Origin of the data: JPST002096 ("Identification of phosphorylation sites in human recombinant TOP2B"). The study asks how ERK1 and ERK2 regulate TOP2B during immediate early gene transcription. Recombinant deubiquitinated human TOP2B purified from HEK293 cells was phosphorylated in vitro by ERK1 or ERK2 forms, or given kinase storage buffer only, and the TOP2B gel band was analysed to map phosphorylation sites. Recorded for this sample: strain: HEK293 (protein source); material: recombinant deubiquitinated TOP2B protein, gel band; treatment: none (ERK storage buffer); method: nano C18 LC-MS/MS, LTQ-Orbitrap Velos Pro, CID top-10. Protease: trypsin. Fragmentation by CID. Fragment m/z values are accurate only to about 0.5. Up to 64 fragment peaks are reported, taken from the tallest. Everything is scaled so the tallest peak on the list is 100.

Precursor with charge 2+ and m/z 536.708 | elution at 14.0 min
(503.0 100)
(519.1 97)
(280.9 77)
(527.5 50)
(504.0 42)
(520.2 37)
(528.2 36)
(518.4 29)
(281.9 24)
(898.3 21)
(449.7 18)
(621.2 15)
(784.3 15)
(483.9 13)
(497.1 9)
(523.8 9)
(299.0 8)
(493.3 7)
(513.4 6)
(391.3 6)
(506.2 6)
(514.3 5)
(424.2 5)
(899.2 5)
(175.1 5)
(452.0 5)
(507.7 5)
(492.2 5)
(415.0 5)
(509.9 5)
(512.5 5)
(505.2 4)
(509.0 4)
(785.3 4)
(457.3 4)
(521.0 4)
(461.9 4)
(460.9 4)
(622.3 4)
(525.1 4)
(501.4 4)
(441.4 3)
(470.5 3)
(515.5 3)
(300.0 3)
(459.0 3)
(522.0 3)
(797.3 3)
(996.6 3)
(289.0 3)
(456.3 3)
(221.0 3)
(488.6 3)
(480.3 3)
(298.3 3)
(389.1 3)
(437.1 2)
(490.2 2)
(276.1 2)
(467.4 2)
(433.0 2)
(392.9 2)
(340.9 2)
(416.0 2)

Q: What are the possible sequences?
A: SSNYDDDEK
Estimated probability: 99%

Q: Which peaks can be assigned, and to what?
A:
ion	m/z
prec-H2O^2	527.5
y7	898.3
y7^2	449.7
y5	621.2
y6	784.3
y3	391.3
y4	506.2
a4	424.2
y7+i	899.2
b2	175.1
y6+i	785.3
y5+i	622.3
b7	797.3
y2	276.1

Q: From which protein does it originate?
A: DNA topoisomerase 2-alpha (TOP2A, P11388), residues 148 to 156 (shared; other genes: 1).

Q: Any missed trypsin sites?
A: No missed cleavages.

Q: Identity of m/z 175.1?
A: Assignment for m/z 175.1: b2, i.e. the first 2 residues (SS), charge 1+.